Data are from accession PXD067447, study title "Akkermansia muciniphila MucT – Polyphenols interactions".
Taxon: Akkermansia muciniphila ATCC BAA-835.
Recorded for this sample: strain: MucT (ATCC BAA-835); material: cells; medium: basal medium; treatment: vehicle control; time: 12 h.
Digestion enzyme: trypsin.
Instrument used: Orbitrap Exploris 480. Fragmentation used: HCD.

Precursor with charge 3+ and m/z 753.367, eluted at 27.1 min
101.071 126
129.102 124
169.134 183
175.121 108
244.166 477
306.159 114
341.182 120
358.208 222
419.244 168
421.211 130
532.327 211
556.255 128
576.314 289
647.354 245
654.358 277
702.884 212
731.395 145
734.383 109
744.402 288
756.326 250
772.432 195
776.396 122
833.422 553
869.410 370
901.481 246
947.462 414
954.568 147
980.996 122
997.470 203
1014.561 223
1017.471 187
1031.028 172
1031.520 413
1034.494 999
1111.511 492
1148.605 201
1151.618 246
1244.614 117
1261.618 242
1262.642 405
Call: TTTNHSGGIQGGISNGEDILMR (confidence 99%)
Modifications: none | Elemental formula: C91H152N30O35S | Theoretical neutral mass: 2257.0757 Da | Intensity explained: 49% | Bonds covered: 13 of 21 | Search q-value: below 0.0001 | Protein's organism: Akkermansia muciniphila | Measured neutral mass: 2257.079 Da
Explained peaks: immonium Q at 101.071 | y1 at 175.121 | y2 at 306.159 | y3 at 419.244 | y4 at 532.327 | b12^2+ at 556.255 | y5 at 647.354 | b8 at 756.326 | y6 at 776.396 | y7 at 833.422 | b9 at 869.410 | y8 at 947.462 | b10 at 997.470 | y9-NH3 at 1017.471 | y9 at 1034.494 | b12 at 1111.511 | y12 at 1261.618
Likely co-fragmented peptide: TPGVHLEGPFINPK (2+), giving y2 at 244.166 | y3 at 358.208 | b7 at 734.383 | y7 at 772.432 | y8 at 901.481 | y9 at 1014.561 | b11 at 1148.605 | y10 at 1151.618